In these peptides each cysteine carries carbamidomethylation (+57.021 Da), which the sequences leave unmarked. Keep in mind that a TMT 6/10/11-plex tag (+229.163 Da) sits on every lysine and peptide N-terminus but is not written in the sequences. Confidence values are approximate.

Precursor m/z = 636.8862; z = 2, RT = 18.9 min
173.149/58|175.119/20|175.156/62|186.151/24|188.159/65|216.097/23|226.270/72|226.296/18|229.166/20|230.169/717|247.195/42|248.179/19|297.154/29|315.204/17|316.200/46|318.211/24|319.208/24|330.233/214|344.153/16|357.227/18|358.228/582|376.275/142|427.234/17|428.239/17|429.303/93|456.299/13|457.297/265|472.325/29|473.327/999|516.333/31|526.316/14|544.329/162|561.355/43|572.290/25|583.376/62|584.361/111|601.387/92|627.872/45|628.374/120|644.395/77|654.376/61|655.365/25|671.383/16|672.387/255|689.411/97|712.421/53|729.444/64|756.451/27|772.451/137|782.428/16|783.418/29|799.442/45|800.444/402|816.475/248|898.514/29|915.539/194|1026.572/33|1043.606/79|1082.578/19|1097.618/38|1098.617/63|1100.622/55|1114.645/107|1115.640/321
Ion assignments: int(SQ) = 216.097 | whole tag = 230.169 | a1 = 330.233 | int(SQQ) = 344.153 | b1 = 358.228 | y1 = 376.275 | a2 = 429.303 | y2-17 = 456.299 | b2 = 457.297 | y2 = 473.327 | a3 = 516.333 | b3-18 = 526.316 | b3 = 544.329 | y3-18 = 583.376 | y3-17 = 584.361 | y3 = 601.387 | parent-17^2 = 628.374 | a4 = 644.395 | b4-18 = 654.376 | b4-17 = 655.365 | b4 = 672.387 | y4-17 = 712.421 | y4 = 729.444 | a5 = 772.451 | b5-18 = 782.428 | b5-17 = 783.418 | y5-17 = 799.442 | b5 = 800.444 | y5 = 816.475 | y6-17 = 898.514 | y6 = 915.539
Putative IDs:
1. QVSQQPK [0.99]
Mods: only the fixed ones | Elemental formula: C50[13C]8H99N13[15N]2O16 | Monoisotopic mass: 1271.7603 Da | Intensity explained: 77% | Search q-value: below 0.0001 | Taxon: Homo sapiens | Order not fixed by the main ion series: none

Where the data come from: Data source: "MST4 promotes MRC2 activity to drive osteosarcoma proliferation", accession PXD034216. Sample organism: Homo sapiens. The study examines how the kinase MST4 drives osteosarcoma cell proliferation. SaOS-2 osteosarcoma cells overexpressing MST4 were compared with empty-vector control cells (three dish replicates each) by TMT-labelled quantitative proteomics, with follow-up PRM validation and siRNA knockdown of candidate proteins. Sample conditions: strain: SaOS-2; material: osteosarcoma cells; tmt mix: MST4 overexpression and empty vector control, three replicates each. The protease used was trypsin. The fragmentation method was HCD, and the measurements were made on Orbitrap Fusion.